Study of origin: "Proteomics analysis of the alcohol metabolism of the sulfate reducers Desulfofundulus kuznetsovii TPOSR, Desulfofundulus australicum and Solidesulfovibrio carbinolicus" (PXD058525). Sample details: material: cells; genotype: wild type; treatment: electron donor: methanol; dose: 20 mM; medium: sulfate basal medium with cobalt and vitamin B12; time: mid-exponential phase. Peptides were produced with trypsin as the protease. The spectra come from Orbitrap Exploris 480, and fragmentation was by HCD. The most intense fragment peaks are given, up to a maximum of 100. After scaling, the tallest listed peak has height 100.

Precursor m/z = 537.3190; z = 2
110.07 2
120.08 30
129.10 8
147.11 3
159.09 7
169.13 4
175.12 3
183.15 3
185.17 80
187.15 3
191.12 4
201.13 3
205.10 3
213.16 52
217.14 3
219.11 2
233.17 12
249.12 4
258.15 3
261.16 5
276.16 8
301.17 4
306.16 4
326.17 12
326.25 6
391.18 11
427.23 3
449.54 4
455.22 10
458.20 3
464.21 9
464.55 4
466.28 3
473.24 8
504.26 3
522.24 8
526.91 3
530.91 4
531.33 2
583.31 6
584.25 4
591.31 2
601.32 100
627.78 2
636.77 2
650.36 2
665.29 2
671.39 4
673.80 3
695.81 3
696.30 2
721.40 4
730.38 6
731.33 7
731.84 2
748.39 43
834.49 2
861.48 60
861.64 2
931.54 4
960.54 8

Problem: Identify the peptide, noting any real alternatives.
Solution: IVIFPLDEK - very strong

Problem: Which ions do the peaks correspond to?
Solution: {"y1": 147.11, "y2": 276.16, "y3": 391.18, "y4": 504.26, "y5": 601.32, "y5²⁺": 301.17, "y6": 748.39, "y7": 861.48, "y8": 960.54, "b2": 213.16, "b3": 326.25, "y1-H2O": 129.10, "y2-H2O": 258.15, "y5-H2O": 583.31, "y6-H2O": 730.38, "a2": 185.17, "internal IF-CO": 233.17, "internal IF": 261.16, "internal PLD": 326.17, "internal PLDE": 455.22, "immonium F": 120.08}

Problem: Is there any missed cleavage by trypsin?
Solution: Missed sites: 0.

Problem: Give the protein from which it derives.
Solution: Uncharacterized protein (C3Y92_15200, A0A4P6HQD7, Solidesulfovibrio carbinolicus), residues 43 to 51.